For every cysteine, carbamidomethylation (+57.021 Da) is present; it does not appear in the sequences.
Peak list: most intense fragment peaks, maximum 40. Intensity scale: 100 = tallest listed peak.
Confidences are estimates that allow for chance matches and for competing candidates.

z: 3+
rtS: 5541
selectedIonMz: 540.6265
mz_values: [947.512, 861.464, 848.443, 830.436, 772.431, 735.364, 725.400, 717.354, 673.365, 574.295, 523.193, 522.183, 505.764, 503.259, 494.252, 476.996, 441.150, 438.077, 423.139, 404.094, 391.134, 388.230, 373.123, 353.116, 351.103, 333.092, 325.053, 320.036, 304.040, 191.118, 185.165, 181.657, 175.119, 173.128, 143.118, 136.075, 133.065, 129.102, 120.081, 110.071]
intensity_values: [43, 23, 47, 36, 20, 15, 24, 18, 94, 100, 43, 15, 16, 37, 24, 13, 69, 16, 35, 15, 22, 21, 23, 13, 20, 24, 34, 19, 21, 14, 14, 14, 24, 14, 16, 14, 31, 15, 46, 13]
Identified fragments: 175.12 [y1], 388.23 [y3], 503.26 [y4], 574.30 [y5], 673.37 [y6], 772.43 [y7], 494.25 [b4], 735.36 [b7], 848.44 [b8], 947.51 [b9], 717.35 [b7-H2O], 830.44 [b8-H2O], 110.07 [imm(H)]
Proposed peptides:
#1 GWLHPGSIVVADNVR: 0.99
Monoisotopic mass: 1618.8580 Da
Mass error: -0.2 ppm
Cleavages seen: 8 of 14
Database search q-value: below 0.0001
Stretches of unproven order: G1-H4, P5-S7, N13-V14

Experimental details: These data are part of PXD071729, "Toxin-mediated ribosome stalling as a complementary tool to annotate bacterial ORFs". The sample material stems from Mycobacterium tuberculosis H37Rv. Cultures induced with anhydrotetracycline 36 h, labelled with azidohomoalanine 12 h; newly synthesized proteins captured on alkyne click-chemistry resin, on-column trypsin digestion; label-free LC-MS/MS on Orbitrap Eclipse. Enzymatic digestion was performed using trypsin. Mass spectrometer used: Orbitrap Eclipse.